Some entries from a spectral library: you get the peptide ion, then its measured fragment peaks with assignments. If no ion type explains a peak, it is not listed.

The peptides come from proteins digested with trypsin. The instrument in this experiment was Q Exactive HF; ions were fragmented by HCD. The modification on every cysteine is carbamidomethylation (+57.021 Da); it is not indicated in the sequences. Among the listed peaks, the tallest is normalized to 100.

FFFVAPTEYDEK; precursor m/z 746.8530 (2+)
120.08 (I=100) imm(F)
129.10 (I=29) y1-18
130.09 (I=7) y1-17
136.08 (I=34) imm(Y)
141.10 (I=5) int. AP-28
143.12 (I=6) int. VA-28
147.11 (I=15) y1
169.10 (I=4) int. AP
171.11 (I=5) int. VA
181.10 (I=2) int. PT-18
199.11 (I=5) int. PT
219.15 (I=13) int. FV-28
247.14 (I=7) int. FV
258.14 (I=5) y2-18
267.15 (I=46) a2
276.16 (I=4) y2
295.14 (I=42) b2
310.14 (I=3) int. PTE-18
318.18 (I=4) int. FVA
328.15 (I=4) int. PTE
391.19 (I=5) y3
394.21 (I=2) int. FFV
442.21 (I=12) b3
491.22 (I=3) int. PTEY
554.25 (I=9) y4
591.27 (I=3) y10-17(2+)
606.24 (I=8) int. PTEYD
683.29 (I=5) y5
863.38 (I=4) y7-18
881.39 (I=33) y7
934.42 (I=2) y8-18
952.43 (I=23) y8
1051.50 (I=9) y9
1198.57 (I=8) y10
Conf.: 99%

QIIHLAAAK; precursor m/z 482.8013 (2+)
129.10 (I=100) y1-18
130.09 (I=66) y1-17
143.08 (I=4) int. AA
147.11 (I=77) y1
157.13 (I=7) int. LA-28
185.13 (I=5) int. LA
200.14 (I=8) y2-18
201.12 (I=7) y2-17
214.16 (I=76) a2
218.15 (I=32) y2
223.16 (I=13) int. IH-28
224.14 (I=23) b2-18
225.12 (I=4) b2-17
242.15 (I=20) b2
251.15 (I=31) int. IH
256.17 (I=5) int. LAA
289.19 (I=17) y3
305.69 (I=12) y6(2+)
322.19 (I=9) int. HLA
329.71 (I=5) b6-18(2+)
337.22 (I=9) b3-18
360.22 (I=35) y4
364.24 (I=16) int. IIH
393.23 (I=14) int. HLAA
435.27 (I=9) int. IHLA
473.31 (I=37) y5
473.80 (I=11) prec-18(2+)
474.29 (I=30) prec-17(2+)
475.27 (I=34) b4-17
492.30 (I=5) b4
587.37 (I=8) b5-18
588.35 (I=27) b5-17
610.37 (I=47) y6
658.41 (I=11) b6-18
659.39 (I=31) b6-17
676.41 (I=5) b6
723.45 (I=51) y7
729.45 (I=12) b7-18
730.43 (I=26) b7-17
800.48 (I=6) b8-18
801.47 (I=8) b8-17
836.54 (I=4) y8
Conf.: 99%